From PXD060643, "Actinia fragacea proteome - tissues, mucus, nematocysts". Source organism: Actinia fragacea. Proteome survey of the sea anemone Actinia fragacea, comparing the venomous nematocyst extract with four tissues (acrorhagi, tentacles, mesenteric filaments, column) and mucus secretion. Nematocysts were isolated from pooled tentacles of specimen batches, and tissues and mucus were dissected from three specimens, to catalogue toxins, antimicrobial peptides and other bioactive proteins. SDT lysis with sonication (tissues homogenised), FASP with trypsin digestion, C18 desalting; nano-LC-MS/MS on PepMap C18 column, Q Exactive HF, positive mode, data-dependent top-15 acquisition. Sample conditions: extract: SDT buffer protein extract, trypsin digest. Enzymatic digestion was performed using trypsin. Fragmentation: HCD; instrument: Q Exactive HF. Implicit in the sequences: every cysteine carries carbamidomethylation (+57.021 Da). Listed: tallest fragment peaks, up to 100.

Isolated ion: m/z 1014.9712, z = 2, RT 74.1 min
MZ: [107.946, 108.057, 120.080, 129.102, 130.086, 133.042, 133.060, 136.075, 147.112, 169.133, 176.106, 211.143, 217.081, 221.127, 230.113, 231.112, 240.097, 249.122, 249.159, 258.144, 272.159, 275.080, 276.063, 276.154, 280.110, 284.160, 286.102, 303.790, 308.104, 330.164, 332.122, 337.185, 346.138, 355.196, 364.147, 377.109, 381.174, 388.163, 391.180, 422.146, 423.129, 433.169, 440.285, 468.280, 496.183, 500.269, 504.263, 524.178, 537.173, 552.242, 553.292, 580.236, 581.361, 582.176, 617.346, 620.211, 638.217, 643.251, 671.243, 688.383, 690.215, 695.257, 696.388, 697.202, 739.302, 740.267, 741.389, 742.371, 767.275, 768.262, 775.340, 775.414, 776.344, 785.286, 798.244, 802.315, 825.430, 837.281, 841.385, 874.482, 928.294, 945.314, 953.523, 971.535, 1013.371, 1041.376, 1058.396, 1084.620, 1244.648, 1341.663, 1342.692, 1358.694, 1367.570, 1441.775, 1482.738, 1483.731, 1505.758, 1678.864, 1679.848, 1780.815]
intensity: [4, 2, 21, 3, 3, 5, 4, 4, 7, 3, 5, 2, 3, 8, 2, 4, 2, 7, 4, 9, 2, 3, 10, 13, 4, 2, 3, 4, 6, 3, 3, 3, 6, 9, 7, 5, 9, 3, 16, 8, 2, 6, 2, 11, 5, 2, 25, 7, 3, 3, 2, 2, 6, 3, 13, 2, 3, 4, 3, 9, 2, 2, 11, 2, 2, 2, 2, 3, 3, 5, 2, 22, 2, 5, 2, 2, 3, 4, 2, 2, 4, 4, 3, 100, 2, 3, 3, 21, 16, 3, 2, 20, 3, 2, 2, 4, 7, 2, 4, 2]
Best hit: FTDCFNCLPVSAILDEK
Assignment confidence: 99%
Other contenders: none found
Formula: C89H137N21O29S2
Theoretical neutral mass: 2027.9333 Da
Precursor mass error: -2.7 ppm
Intensity explained: 78%
Protein: Serine/threonine-protein phosphatase (LOC116287876, A0A6P8HCM8)
Protein positions: 152-168
Measured neutral mass: 2027.928 Da
Cleavage: one end was not made by the enzyme
Residues the ladder does not order: F1-T2
Ion assignments:
y1 +K 147.112
y2 +E 276.154
y3 +D 391.180
y4 +L 504.263
y5 +I 617.346
y6 +A 688.383
y7 +S 775.414
y8 +V 874.482
y9 +P 971.535
y10 +L 1084.620
y11 +C 1244.648
y12 +N 1358.694
y13 +F 1505.758
y15 +DC 1780.815
b2 +FT 249.122
b3 +D 364.147
b4 +C 524.178
b5 +F 671.243
b6 +N 785.286
b7 +C 945.314
b8 +L 1058.396
y1-18 129.102
y1-17 130.086
y2-18 258.144
y9-18 953.523
y12-17 1341.663
b2-18 231.112
b3-18 346.138
b6-18 767.275
b6-17 768.262
b7-17 928.294
b8-17 1041.376
a2 221.127
a4 496.183
a5 643.251
int. LP 211.143
int. TD 217.081
int. SAI 272.159
int. NC 275.080
int. DC 276.063
int. CF-28 280.110
int. PVS 284.160
int. CF 308.104
int. PVSA 355.196
int. TDC 377.109
int. NCL 388.163
int. CFN 422.146
int. DCF 423.129
int. PVSAI 468.280
int. DCFN 537.173
int. PVSAIL 581.361
int. CFNC 582.176
immonium F 120.080
immonium C(cam) 133.042